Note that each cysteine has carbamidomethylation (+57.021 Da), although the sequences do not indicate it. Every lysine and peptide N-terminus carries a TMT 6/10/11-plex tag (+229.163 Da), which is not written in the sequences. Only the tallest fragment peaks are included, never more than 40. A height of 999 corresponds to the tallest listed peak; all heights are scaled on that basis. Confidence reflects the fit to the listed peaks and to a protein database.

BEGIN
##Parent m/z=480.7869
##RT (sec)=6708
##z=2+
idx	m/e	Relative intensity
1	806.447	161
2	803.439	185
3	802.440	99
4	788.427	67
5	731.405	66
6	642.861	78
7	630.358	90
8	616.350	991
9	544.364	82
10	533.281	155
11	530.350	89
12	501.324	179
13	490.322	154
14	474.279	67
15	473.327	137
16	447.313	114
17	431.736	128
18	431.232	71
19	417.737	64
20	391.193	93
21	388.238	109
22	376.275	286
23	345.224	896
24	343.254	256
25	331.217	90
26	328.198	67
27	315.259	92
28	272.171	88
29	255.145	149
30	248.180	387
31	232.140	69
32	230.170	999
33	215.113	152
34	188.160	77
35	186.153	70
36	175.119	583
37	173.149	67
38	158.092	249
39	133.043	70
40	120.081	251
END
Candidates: {"TGLDIGR": "98%"}
Mods: only the fixed ones; Chemical formula: C38[13C]4H74N11[15N]O13; Monoisotopic mass: 959.5603 Da; Error: -1.1 ppm; Cleavages seen: 6 of 6; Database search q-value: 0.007; From protein: Mitochondrial transcription rescue factor 1 (MTRES1, Q9P0P8); Position in protein: 150-156; Observed mass: 959.559 Da; Order not fixed by the main ion series: none
Peak labels: 158.09 is y1-NH3, 175.12 is y1, 215.11 is y2-NH3, 230.17 is tag ion, 232.14 is y2, 328.20 is y3-NH3, 331.22 is b1, 345.22 is y3, 388.24 is b2, 473.33 is a3, 501.32 is b3, 616.35 is b4, 630.36 is y6

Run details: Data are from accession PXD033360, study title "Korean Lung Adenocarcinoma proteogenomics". The analysed material came from Homo sapiens. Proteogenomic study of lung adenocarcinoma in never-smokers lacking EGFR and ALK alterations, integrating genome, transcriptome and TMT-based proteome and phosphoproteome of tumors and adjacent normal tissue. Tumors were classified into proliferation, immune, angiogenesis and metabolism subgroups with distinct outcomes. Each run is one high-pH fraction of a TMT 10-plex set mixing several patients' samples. Sample conditions: material: lung tissue; clinical group: never-smoker lung adenocarcinoma without EGFR or ALK alteration; extract: tryptic peptides, high-pH reversed-phase fraction, global proteome; fraction: 15. The digesting enzyme was trypsin. MS/MS on Q Exactive, fragmentation by HCD.